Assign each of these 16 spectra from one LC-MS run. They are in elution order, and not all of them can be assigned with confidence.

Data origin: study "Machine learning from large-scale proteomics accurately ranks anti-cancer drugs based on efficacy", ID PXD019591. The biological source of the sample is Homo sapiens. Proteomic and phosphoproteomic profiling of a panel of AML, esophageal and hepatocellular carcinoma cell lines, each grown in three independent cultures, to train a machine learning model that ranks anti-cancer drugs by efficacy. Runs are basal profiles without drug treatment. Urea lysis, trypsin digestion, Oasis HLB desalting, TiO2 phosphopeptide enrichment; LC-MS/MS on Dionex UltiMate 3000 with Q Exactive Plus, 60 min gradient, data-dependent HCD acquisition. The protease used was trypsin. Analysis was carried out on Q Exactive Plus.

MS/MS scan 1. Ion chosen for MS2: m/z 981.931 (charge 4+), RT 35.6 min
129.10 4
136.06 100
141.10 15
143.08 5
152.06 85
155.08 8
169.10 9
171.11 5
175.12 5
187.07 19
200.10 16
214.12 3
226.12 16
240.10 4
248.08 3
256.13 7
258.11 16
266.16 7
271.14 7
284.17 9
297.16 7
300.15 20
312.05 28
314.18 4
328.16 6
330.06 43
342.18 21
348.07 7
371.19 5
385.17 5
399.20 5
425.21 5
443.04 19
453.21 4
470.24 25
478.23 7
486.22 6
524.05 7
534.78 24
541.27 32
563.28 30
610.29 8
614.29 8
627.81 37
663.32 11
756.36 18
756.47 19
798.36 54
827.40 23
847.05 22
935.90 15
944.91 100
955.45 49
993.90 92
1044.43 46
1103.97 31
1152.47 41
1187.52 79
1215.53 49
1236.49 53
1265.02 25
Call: AAAGAQASQAQLGEAAGPASETPAGTESPHSSAS(ph)PC(cam)QEHK
Match confidence: 40%
Alternatives: AAAGAQASQAQLGEAAGPASETPAGTES(ph)PHSSASPC(cam)QEHK (30%); AAAGAQASQAQLGEAAGPASETPAGTESPHSS(ph)ASPC(cam)QEHK (10%); AAAGAQASQAQLGEAAGPASETPAGTESPHS(ph)SASPC(cam)QEHK (5%)
Too few site-determining ions to place the modification firmly.
Peak labels for the first candidate: 129.10 = y1-H2O, 141.10 = int(PA-CO), 143.08 = b2, 155.08 = int(GP), 169.10 = int(PA), 171.11 = int(LG), 187.07 = int(GE), 200.10 = int(AQ), 214.12 = b3, 226.12 = int(AGP), 240.10 = int(QE-H2O), 256.13 = int(PAS), 258.11 = int(QE), 266.16 = y2-H2O, 271.14 = b4, 284.17 = y2, 297.16 = int(AAGP), 300.15 = int(LGE), 314.18 = a5, 328.16 = int(QAQ), 342.18 = b5, 371.19 = int(LGEA), 385.17 = int(PASE), 453.21 = b6-NH3, 470.24 = b6, 486.22 = int(PASET), 541.27 = b7, 610.29 = b8-H2O, 756.36 = b9, 798.36 = y6, 827.40 = b10, 944.91 = y18-H3PO4^2, 955.45 = b11, 993.90 = y18^2, 1044.43 = y19^2, 1152.47 = y21^2, 1187.52 = y23-H3PO4^2, 1236.49 = y23^2, 1265.02 = y24^2

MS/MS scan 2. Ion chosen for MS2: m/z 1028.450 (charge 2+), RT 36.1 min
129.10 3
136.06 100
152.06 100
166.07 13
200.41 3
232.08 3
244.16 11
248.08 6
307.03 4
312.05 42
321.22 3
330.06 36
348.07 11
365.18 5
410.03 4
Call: KPLSLAGDEETEC(cam)QSS(ph)PK
Match confidence: 25%
Alternatives: KPLSLAGDEETEC(cam)QS(ph)SPK (15%); KPLS(ph)LAGDEETEC(cam)QSSPK (10%); KPLSLAGDEET(ph)EC(cam)QSSPK (10%)
Too few site-determining ions to place the modification firmly.
Peak labels for the first candidate: 129.10 = y1-H2O, 244.16 = y2, 321.22 = b3-H2O

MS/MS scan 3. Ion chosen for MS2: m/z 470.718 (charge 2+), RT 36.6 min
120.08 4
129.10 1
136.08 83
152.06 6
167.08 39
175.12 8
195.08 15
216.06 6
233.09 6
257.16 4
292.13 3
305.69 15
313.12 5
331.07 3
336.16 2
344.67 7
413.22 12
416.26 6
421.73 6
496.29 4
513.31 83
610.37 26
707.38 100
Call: YS(ph)PPIQR
Match confidence: 98%
Peak labels: 136.08 = immonium Y, 175.12 = y1, 233.09 = b2-H3PO4, 257.16 = y4^2, 305.69 = y5^2, 331.07 = b2, 416.26 = y3, 421.73 = p-H3PO4^2, 496.29 = y4-NH3, 513.31 = y4, 610.37 = y5

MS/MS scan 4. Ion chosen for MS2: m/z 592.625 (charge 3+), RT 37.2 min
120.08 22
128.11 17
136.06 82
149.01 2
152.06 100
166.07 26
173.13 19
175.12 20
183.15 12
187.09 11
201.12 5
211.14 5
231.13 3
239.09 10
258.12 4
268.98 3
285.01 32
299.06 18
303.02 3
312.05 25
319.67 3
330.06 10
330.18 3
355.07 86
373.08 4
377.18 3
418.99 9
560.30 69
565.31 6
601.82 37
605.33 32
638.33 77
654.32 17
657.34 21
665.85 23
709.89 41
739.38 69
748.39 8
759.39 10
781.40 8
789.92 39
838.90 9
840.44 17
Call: VTFQT(ph)PLRDPQTHR
Match confidence: 99%
Peak labels: 120.08 = immonium F, 173.13 = a2, 175.12 = y1, 201.12 = b2, 319.67 = y5^2, 330.18 = b3-H2O, 377.18 = y6^2, 560.30 = y9^2, 601.82 = y10-H3PO4^2, 638.33 = y5, 665.85 = y11-H3PO4^2, 739.38 = y12-H3PO4^2, 789.92 = y13-H3PO4^2, 838.90 = y13^2

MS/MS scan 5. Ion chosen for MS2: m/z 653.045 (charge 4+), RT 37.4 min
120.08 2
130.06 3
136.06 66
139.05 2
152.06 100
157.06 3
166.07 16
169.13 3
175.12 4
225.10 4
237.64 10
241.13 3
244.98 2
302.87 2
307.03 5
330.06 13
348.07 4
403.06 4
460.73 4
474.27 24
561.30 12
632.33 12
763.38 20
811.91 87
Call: TRSWDSSS(ph)PVDRPEPEAASPTTR
Match confidence: 40%
Alternatives: TRS(ph)WDSSSPVDRPEPEAASPTTR (15%); TRSWDS(ph)SSPVDRPEPEAASPTTR (15%); T(ph)RSWDSSSPVDRPEPEAASPTTR (10%)
Too few site-determining ions to place the modification firmly.
Peak labels for the first candidate: 175.12 = y1, 237.64 = y4^2, 241.13 = b2-NH3, 474.27 = y4, 561.30 = y5, 632.33 = y6, 763.38 = y14^2, 811.91 = y15^2

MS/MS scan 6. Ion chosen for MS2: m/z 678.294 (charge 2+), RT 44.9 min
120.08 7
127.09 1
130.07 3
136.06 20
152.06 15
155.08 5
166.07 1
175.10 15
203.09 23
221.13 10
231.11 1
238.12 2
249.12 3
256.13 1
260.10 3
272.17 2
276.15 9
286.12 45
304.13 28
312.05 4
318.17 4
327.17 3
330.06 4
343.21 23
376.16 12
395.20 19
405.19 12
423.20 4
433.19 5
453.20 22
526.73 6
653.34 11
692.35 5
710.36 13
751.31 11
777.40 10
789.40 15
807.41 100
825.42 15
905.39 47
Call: MATFPGPGSS(ph)PAR
Match confidence: 85%
Alternatives: MATFPGPGS(ph)SPAR (15%)
Too few site-determining ions to place the modification firmly.
Peak labels for the first candidate: 120.08 = immonium F, 127.09 = int(PG-CO), 155.08 = int(PG), 203.09 = b2, 221.13 = int(TF-CO), 231.11 = int(TF-H2O), 249.12 = int(TF), 286.12 = b3-H2O, 304.13 = b3, 327.17 = y7-H3PO4^2, 343.21 = y3, 376.16 = y7^2, 433.19 = b4-H2O, 453.20 = y9^2, 526.73 = y10^2, 653.34 = y7-H3PO4, 710.36 = y8-H3PO4, 751.31 = y7, 807.41 = y9-H3PO4, 905.39 = y9

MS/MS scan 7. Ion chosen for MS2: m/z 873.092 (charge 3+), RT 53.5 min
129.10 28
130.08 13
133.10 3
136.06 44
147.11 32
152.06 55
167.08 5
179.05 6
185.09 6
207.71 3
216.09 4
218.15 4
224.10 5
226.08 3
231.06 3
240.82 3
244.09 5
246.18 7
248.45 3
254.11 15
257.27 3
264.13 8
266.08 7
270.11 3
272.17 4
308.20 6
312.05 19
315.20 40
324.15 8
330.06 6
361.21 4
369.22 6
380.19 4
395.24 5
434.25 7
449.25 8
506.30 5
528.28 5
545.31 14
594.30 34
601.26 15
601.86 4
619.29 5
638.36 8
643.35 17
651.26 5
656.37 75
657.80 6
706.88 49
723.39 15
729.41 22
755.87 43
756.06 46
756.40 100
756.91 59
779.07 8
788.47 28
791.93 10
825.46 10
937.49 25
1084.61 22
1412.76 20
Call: SPS(ph)PPLPTHIPPEPPRT(ph)PPFPAK
Match confidence: 45%
Alternatives: S(ph)PSPPLPTHIPPEPPRT(ph)PPFPAK (45%)
Too few site-determining ions to place the modification firmly.
Peak labels for the first candidate: 129.10 = y1-H2O, 130.08 = y1-NH3, 147.11 = y1, 167.08 = b2-H2O, 185.09 = b2, 218.15 = y2, 254.11 = b3-H3PO4, 308.20 = int(PPL), 315.20 = y3, 324.15 = int(PPE), 449.25 = int(LPTH), 545.31 = y10-H3PO4^2, 594.30 = y10^2, 643.35 = int(PPLPTH), 656.37 = y6, 706.88 = y13-H3PO4^2, 755.87 = y13^2, 756.06 = y20^3, 756.40 = y20^3 13C, 1412.76 = y13-H3PO4

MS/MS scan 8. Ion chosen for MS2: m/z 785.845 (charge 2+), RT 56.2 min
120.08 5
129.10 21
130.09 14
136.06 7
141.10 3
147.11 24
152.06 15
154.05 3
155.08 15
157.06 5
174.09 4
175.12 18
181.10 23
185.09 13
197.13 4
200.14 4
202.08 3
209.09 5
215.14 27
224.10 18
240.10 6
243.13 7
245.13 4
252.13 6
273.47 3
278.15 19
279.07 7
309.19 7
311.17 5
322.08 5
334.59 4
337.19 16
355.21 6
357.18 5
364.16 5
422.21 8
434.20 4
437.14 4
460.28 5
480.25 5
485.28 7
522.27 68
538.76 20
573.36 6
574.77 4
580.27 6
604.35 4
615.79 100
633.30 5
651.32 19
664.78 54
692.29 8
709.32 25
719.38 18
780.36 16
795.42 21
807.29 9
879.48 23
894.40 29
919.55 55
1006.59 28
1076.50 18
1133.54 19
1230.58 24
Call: IEPGS(ph)LNEEPFMK
Match confidence: 99%
Peak labels: 120.08 = immonium F, 129.10 = y1-H2O, 130.09 = y1-NH3, 147.11 = y1, 155.08 = int(PG), 215.14 = a2, 243.13 = b2, 245.13 = int(PF), 278.15 = y2, 322.08 = int(PGS(ph)), 357.18 = int(LNE), 522.27 = y4, 538.76 = y9-H3PO4^2, 615.79 = y11-H3PO4^2, 633.30 = y5-H2O, 651.32 = y5, 664.78 = y11^2, 780.36 = y6, 894.40 = y7, 1076.50 = y9-H3PO4, 1133.54 = y10-H3PO4, 1230.58 = y11-H3PO4

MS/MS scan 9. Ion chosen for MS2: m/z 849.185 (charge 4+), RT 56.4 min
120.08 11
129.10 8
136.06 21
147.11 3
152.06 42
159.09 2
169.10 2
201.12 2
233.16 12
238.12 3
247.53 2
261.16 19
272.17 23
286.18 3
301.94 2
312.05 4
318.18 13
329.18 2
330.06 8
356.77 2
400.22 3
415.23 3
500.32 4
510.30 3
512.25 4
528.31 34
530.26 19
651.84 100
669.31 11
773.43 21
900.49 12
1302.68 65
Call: KAGSALPGFANS(ph)PAGSTSVVLVPPAHGTLVPDGNK
Match confidence: 40%
Alternatives: KAGSALPGFANSPAGSTS(ph)VVLVPPAHGTLVPDGNK (5%); KAGSALPGFANSPAGS(ph)TSVVLVPPAHGTLVPDGNK (5%)
Too few site-determining ions to place the modification firmly.
Peak labels for the first candidate: 120.08 = b3-H2O^2, 129.10 = y1-H2O, 147.11 = y1, 169.10 = int(PA), 261.16 = y2, 286.18 = int(SVV), 318.18 = y3, 329.18 = int(GSAL), 415.23 = b5, 500.32 = a6, 510.30 = b6-H2O, 512.25 = y5-H2O, 528.31 = b6, 530.26 = y5, 651.84 = y13^2, 900.49 = b10, 1302.68 = y13

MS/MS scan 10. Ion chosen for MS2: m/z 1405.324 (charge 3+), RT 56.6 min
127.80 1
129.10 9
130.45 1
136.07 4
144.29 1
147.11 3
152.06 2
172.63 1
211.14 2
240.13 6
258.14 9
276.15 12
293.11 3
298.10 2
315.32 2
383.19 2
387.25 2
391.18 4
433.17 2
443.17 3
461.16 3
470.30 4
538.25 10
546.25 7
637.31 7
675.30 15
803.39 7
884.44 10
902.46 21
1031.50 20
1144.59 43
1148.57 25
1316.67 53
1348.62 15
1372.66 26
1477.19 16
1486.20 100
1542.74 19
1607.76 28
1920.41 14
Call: LS(ph)AEYEKVELPSEEQVSGSQGPSEEKPAPLATEVFDEK
Match confidence: 90%
Peak labels: 129.10 = y1-H2O, 147.11 = y1, 211.14 = int(LP), 258.14 = y2-H2O, 276.15 = y2, 293.11 = int(EY), 383.19 = b4-H3PO4, 391.18 = y3, 443.17 = int(PSEE), 470.30 = int(KVEL), 538.25 = y4, 546.25 = b5-H3PO4, 637.31 = y5, 675.30 = b6-H3PO4, 803.39 = b7-H3PO4, 902.46 = b8-H3PO4, 1031.50 = b9-H3PO4, 1144.59 = b10-H3PO4, 1148.57 = y10, 1316.67 = y12, 1372.66 = p-H3PO4^3, 1607.76 = y30^2

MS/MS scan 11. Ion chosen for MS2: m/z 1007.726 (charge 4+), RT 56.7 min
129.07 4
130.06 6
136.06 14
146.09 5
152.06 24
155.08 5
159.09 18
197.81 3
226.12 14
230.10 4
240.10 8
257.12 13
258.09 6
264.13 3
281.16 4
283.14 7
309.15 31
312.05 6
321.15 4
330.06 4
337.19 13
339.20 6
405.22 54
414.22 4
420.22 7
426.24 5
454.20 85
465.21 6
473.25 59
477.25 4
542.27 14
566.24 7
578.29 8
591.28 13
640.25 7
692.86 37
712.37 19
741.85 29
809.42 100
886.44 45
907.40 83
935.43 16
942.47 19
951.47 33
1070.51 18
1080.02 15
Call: QQPQLPRPPTTGGSEGAGAAPC(cam)PPNPANSWVPGLS(ph)PGGSR
Match confidence: 60%
Peak labels: 129.07 = int(GA), 155.08 = int(PG), 159.09 = immonium W, 226.12 = int(QP), 230.10 = int(PC(cam)-CO), 240.10 = b2-NH3, 257.12 = b2, 258.09 = int(PC(cam)), 283.14 = int(NPA), 309.15 = int(PPN), 339.20 = int(PQL), 405.22 = y9-H3PO4^2, 454.20 = y9^2, 465.21 = b4-NH3, 473.25 = y5, 477.25 = int(PPNPA), 542.27 = y6-H3PO4, 566.24 = int(PC(cam)PPN), 578.29 = b5-NH3, 640.25 = y6, 712.37 = y8-H3PO4, 809.42 = y9-H3PO4, 886.44 = y18-H3PO4^2, 907.40 = y9, 935.43 = y18^2, 942.47 = b20-H2O^2, 951.47 = b20^2, 1080.02 = b22^2

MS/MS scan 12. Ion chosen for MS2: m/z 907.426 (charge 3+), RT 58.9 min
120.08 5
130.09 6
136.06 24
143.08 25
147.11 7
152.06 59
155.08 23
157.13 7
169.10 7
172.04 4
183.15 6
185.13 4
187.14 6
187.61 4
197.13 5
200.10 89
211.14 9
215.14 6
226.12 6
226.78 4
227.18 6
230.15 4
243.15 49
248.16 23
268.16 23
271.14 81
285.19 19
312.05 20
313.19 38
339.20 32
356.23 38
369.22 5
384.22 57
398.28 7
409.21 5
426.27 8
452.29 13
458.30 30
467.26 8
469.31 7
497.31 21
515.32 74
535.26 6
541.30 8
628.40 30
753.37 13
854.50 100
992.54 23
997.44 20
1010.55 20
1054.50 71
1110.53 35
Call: AAGALLTEGEAC(cam)HMSLSS(ph)PELGPLTK
Match confidence: 65%
Alternatives: AAGALLTEGEAC(cam)HMSLS(ph)SPELGPLTK (25%); AAGALLTEGEAC(cam)HMS(ph)LSSPELGPLTK (5%)
Too few site-determining ions to place the modification firmly.
Peak labels for the first candidate: 130.09 = y1-NH3, 143.08 = b2, 147.11 = y1, 155.08 = int(GP), 157.13 = int(AL-CO), 183.15 = int(PL-CO), 185.13 = int(AL), 187.14 = int(LT-CO), 197.13 = int(LT-H2O), 200.10 = b3, 211.14 = int(PL), 215.14 = int(LT), 227.18 = int(LL), 230.15 = y2-H2O, 243.15 = a4, 248.16 = y2, 268.16 = int(LGP), 271.14 = b4, 313.19 = int(AGAL), 356.23 = a5, 369.22 = int(GPLT), 384.22 = b5, 458.30 = y4, 469.31 = a6, 497.31 = b6, 515.32 = y5, 628.40 = y6, 854.50 = y8, 997.44 = y18^2, 1010.55 = y10-H3PO4, 1054.50 = b21-H3PO4^2

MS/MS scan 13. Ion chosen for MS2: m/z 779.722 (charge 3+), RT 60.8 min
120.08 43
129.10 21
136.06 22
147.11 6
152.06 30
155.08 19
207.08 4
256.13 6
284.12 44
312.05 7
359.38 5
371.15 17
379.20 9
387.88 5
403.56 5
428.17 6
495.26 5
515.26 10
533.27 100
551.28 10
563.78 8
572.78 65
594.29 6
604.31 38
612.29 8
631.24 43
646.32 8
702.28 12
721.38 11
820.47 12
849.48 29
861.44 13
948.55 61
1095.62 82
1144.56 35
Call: KPPNLEGIVFPGESGLAPGS(ph)YK
Match confidence: 90%
Peak labels: 120.08 = immonium F, 129.10 = y1-H2O, 147.11 = y1, 155.08 = int(PG), 284.12 = int(PGE), 371.15 = int(PGES), 379.20 = y3-H3PO4, 428.17 = int(PGESG), 533.27 = y5-H3PO4, 551.28 = int(PPNLE), 572.78 = y12-H3PO4^2, 604.31 = y6-H3PO4, 631.24 = y5, 646.32 = y13-H3PO4^2, 702.28 = y6, 849.48 = b8, 861.44 = y9-H3PO4, 948.55 = b9, 1095.62 = b10, 1144.56 = y12-H3PO4

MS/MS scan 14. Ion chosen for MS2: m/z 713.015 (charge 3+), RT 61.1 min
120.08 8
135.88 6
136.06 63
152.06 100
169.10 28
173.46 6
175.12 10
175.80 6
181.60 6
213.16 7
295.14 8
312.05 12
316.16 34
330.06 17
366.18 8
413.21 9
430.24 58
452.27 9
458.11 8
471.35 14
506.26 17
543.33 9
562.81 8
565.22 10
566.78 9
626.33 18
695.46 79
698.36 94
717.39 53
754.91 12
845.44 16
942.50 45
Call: GGTPAFLPSSLS(ph)PQSSLPASR
Match confidence: 98%
Peak labels: 120.08 = immonium F, 169.10 = int(PA), 175.12 = y1, 295.14 = b4-H2O, 316.16 = y3-NH3, 366.18 = b5-H2O, 413.21 = y4-NH3, 430.24 = y4, 506.26 = y10-H3PO4^2, 543.33 = y5, 562.81 = y11-H3PO4^2, 626.33 = b7-H2O, 698.36 = y14-H3PO4^2, 717.39 = y7, 754.91 = y15-H3PO4^2, 845.44 = y8, 942.50 = y9

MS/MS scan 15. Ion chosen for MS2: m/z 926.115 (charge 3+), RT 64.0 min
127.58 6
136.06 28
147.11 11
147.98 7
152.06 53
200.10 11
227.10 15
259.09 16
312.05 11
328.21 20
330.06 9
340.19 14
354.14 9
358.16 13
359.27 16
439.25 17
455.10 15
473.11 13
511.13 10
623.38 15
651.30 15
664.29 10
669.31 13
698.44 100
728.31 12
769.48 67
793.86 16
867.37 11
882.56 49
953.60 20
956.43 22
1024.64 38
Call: EEVLS(ph)ESEAENQQAGAAALAPEIVIK
Match confidence: 70%
Alternatives: EEVLSES(ph)EAENQQAGAAALAPEIVIK (20%)
Too few site-determining ions to place the modification firmly.
Peak labels for the first candidate: 147.11 = y1, 200.10 = int(QA), 227.10 = int(PE), 259.09 = b2, 340.19 = int(PEI), 358.16 = b3, 359.27 = y3, 439.25 = int(PEIV), 669.31 = b6-H3PO4, 698.44 = y6, 769.48 = y7, 882.56 = y8, 953.60 = y9, 1024.64 = y10

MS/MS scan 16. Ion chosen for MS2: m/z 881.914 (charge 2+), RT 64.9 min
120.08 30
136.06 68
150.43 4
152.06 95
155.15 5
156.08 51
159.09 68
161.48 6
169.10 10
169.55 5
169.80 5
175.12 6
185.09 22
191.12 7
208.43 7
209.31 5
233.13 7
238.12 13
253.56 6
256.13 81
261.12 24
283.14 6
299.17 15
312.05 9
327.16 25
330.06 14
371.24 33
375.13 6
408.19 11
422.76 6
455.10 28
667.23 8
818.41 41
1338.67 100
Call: SPAAPYFLGSSFS(ph)PVR
Match confidence: 60%
Alternatives: SPAAPYFLGS(ph)SFSPVR (15%); SPAAPYFLGSS(ph)FSPVR (10%)
Too few site-determining ions to place the modification firmly.
Peak labels for the first candidate: 120.08 = immonium F, 169.10 = int(PA), 175.12 = y1, 185.09 = b2, 233.13 = int(PY-CO), 238.12 = b3-H2O, 256.13 = b3, 261.12 = int(PY), 299.17 = a4, 327.16 = b4, 371.24 = y3, 408.19 = int(PYF), 818.41 = y8-H3PO4, 1338.67 = y12-H3PO4